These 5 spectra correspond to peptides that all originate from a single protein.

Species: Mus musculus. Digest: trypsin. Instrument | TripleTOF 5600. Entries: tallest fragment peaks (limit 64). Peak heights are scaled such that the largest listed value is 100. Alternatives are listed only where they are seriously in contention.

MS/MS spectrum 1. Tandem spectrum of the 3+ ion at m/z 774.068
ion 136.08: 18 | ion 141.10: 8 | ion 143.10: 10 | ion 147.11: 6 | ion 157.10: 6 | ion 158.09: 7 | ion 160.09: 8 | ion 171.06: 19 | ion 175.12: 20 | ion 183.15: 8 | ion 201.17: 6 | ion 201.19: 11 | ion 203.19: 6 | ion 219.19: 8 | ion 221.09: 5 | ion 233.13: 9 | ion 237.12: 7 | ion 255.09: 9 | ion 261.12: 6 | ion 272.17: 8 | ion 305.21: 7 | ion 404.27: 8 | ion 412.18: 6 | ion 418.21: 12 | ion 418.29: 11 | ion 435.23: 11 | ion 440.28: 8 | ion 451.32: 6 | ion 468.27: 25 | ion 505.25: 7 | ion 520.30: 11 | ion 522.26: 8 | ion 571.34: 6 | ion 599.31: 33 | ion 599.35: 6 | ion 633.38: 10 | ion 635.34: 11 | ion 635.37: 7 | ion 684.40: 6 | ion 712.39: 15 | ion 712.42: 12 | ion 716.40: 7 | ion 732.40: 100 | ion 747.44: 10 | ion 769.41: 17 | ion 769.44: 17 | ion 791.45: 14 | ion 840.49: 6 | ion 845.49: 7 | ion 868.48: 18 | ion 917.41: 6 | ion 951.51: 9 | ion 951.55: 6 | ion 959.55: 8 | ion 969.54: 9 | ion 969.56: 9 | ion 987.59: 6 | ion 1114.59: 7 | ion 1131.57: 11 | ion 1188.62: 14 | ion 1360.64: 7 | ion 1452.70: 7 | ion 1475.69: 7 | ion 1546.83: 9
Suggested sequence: (+304.21)-YMIGVTYGGDNIPLSPYR (99%)
Fragment ions:
| m/z | ion |
|---|---|
| 136.08 | imm. Y |
| 158.09 | y1-17 |
| 175.12 | y1 |
| 221.09 | int YG |
| 305.21 | cleaved tag |
| 418.21 | y3-17 |
| 435.23 | y3 |
| 440.28 | a1 |
| 468.27 | b1 |
| 505.25 | y4-17 |
| 522.26 | y4 |
| 599.31 | b2 |
| 635.34 | y5 |
| 684.40 | a3 |
| 712.39 | b3 |
| 732.40 | y6 |
| 769.41 | b4 |
| 840.49 | a5 |
| 845.49 | y7 |
| 868.48 | b5 |
| 951.51 | b6-18 |
| 969.54 | b6 |
| 1114.59 | b7-18 |
| 1131.57 | y10 |
| 1452.70 | y13 |
| 1475.69 | b11 |

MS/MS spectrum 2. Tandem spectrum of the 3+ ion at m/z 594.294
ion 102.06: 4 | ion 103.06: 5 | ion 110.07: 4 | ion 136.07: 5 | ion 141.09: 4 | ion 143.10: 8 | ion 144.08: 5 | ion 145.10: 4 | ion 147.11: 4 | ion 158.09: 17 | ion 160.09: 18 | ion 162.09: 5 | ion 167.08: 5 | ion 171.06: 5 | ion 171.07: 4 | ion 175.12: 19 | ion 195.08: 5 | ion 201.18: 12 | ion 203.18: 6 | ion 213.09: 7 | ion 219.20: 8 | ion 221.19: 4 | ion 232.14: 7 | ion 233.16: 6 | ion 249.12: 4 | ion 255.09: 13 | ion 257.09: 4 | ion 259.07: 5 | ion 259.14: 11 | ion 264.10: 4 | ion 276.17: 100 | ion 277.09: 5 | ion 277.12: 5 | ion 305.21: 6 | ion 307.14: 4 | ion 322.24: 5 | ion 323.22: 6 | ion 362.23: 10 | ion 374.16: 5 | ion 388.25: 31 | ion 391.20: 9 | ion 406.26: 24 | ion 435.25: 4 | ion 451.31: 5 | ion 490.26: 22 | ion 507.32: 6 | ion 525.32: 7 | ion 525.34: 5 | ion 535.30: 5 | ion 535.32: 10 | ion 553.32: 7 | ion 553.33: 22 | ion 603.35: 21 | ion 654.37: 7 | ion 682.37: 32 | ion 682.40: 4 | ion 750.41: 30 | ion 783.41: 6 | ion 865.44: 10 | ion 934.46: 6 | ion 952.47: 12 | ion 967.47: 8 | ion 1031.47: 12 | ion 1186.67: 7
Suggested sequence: (+304.21)-TFEM(+15.99)SDFIVDTR (99%)
Fragment ions:
| m/z | ion |
|---|---|
| 102.06 | imm. E |
| 158.09 | y1-17 |
| 175.12 | y1 |
| 249.12 | int FE-28 |
| 259.14 | y2-17 |
| 276.17 | y2 |
| 277.12 | int FE |
| 374.16 | y3-17 |
| 391.20 | y3 |
| 406.26 | b1 |
| 490.26 | y4 |
| 525.34 | a2 |
| 535.32 | b2-18 |
| 553.33 | b2 |
| 603.35 | y5 |
| 654.37 | a3 |
| 682.37 | b3 |
| 750.41 | y6 |
| 865.44 | y7 |
| 934.46 | y8-18 |
| 952.47 | y8 |
| 967.47 | b6-64 |
| 1031.47 | b6 |

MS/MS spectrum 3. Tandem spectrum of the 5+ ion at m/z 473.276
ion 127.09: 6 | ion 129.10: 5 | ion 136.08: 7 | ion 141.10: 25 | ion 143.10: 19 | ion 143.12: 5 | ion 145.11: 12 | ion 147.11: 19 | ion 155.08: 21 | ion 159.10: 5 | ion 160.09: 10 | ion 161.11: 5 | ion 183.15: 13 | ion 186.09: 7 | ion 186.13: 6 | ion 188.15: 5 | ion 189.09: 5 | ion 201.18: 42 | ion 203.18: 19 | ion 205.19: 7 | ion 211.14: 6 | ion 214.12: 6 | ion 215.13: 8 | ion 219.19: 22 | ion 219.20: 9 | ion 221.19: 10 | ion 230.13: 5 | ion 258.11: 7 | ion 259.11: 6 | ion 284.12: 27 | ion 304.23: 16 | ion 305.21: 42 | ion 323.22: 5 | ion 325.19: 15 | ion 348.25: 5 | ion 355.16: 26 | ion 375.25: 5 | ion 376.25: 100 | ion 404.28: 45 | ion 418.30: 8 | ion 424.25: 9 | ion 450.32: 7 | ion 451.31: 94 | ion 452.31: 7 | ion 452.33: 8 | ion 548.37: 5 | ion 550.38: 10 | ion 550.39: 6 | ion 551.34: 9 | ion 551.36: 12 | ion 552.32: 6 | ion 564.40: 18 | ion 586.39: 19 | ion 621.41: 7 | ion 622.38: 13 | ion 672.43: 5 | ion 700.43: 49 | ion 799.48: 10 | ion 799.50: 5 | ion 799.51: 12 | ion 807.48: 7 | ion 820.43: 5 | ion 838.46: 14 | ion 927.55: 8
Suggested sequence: (+304.21)-APLNVQFSSPLPGEAVK(+304.21) (99%)
Fragment ions:
| m/z | ion |
|---|---|
| 284.12 | int PGE |
| 305.21 | cleaved tag |
| 348.25 | a1 |
| 355.16 | int PGEA |
| 376.25 | b1 |
| 424.25 | int PLNV |
| 451.31 | y1 |
| 550.39 | y2 |
| 586.39 | b3 |
| 621.41 | y3 |
| 672.43 | a4 |
| 700.43 | b4 |
| 799.50 | b5 |
| 807.48 | y5 |
| 927.55 | b6 |

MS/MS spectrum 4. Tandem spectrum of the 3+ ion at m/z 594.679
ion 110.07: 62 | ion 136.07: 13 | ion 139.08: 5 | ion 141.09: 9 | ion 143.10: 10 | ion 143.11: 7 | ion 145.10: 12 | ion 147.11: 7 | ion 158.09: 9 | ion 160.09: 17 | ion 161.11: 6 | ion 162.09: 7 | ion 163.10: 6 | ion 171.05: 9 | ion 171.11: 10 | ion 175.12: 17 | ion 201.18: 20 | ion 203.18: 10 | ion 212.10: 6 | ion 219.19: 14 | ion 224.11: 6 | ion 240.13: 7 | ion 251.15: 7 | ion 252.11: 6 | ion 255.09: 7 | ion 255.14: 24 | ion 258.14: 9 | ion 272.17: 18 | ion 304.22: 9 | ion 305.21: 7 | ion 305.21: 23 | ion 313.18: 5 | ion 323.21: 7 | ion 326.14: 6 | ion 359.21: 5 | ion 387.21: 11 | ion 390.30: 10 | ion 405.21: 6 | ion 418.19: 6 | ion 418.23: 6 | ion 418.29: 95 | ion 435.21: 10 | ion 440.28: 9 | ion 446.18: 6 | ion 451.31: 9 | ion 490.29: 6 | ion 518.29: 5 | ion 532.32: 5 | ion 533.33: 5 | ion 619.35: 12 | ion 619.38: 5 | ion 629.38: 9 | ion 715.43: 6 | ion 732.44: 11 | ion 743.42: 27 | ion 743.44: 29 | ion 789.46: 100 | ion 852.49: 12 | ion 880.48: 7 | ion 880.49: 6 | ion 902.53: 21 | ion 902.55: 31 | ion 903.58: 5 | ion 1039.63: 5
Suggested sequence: (+304.21)-LPNNHIGISFIPR (99%)
Fragment ions:
| m/z | ion |
|---|---|
| 158.09 | y1-17 |
| 175.12 | y1 |
| 212.10 | int PN |
| 240.13 | int GIS-18 |
| 252.11 | int NH |
| 255.14 | y2-17 |
| 258.14 | int GIS |
| 272.17 | y2 |
| 326.14 | int PNN |
| 390.30 | a1 |
| 405.21 | int GISF |
| 418.29 | b1 |
| 532.32 | y4 |
| 619.35 | y5 |
| 715.43 | y6-17 |
| 732.44 | y6 |
| 743.44 | b4 |
| 789.46 | y7 |
| 852.49 | a5 |
| 880.49 | b5 |
| 902.55 | y8 |

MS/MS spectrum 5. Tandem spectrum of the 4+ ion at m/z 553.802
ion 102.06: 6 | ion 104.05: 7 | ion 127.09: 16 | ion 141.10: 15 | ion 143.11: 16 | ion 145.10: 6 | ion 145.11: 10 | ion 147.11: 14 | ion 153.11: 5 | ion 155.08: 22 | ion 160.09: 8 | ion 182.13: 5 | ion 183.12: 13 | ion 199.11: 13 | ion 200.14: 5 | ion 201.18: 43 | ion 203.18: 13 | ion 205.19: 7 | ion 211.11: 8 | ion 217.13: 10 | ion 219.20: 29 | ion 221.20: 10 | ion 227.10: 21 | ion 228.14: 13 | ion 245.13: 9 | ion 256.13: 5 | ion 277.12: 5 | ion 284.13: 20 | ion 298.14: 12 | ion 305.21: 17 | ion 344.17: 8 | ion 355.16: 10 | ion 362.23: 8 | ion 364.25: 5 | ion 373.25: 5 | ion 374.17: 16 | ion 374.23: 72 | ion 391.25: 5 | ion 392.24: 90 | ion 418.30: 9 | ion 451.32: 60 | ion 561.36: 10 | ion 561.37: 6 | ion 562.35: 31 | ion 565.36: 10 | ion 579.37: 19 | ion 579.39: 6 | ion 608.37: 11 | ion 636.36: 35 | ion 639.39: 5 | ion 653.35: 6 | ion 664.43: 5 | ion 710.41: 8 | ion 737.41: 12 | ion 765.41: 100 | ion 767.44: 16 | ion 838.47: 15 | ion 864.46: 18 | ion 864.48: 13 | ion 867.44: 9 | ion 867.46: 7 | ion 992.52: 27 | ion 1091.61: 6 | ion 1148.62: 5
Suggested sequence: (+304.21)-SPFEVQVGPEAGMQK(+304.21) (99%)
Fragment ions:
| m/z | ion |
|---|---|
| 104.05 | imm. M |
| 127.09 | int GP-28 |
| 155.08 | int GP |
| 199.11 | int PE-28 |
| 200.14 | int VQ-28 |
| 227.10 | int PE |
| 228.14 | int VQ |
| 277.12 | int FE |
| 284.13 | int GPE |
| 298.14 | int PEA |
| 305.21 | cleaved tag |
| 355.16 | int GPEA |
| 364.25 | a1 |
| 374.17 | int PFE |
| 392.24 | b1 |
| 451.32 | y1 |
| 561.36 | y2-18 |
| 562.35 | y2-17 |
| 579.37 | y2 |
| 608.37 | a3 |
| 636.36 | b3 |
| 710.41 | y3 |
| 737.41 | a4 |
| 765.41 | b4 |
| 767.44 | y4 |
| 838.47 | y5 |
| 864.48 | b5 |
| 992.52 | b6 |
| 1091.61 | b7 |
| 1148.62 | b8 |

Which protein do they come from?
Filamin-B (Flnb, Q80X90).